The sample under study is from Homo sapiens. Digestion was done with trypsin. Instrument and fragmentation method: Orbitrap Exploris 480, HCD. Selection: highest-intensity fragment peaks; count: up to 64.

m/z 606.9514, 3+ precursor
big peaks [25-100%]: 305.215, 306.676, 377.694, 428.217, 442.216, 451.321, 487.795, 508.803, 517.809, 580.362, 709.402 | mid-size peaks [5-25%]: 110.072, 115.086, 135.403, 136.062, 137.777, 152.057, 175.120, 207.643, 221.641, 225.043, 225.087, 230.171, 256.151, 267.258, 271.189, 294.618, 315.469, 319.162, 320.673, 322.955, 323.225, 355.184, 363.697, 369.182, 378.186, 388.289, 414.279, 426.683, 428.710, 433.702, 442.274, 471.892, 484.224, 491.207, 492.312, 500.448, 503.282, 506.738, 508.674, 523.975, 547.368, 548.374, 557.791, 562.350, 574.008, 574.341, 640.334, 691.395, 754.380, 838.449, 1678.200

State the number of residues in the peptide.
9 residues.

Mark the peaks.
451.321 is y1, 580.362 is y2, 709.402 is y3, 838.449 is y4, 442.274 is b1, 221.641 is b1 2+, 426.683 is b4 2+, 491.207 is b5 2+, 562.350 is y2-H2O, 691.395 is y3-H2O, 256.151 is b2-H3PO4 2+, 640.334 is b3-H3PO4, 320.673 is b3-H3PO4 2+, 754.380 is b4-H3PO4, 377.694 is b4-H3PO4 2+, 442.216 is b5-H3PO4 2+, 506.738 is b6-H3PO4 2+, 414.279 is a1, 110.072 is Imm-H, 305.215 is tag ion

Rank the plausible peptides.
[TMTpro]-HS[Phospho]ENEEEEK[TMTpro]
Confidence in the match: almost certain, 99%

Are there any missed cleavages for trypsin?
Count: 0.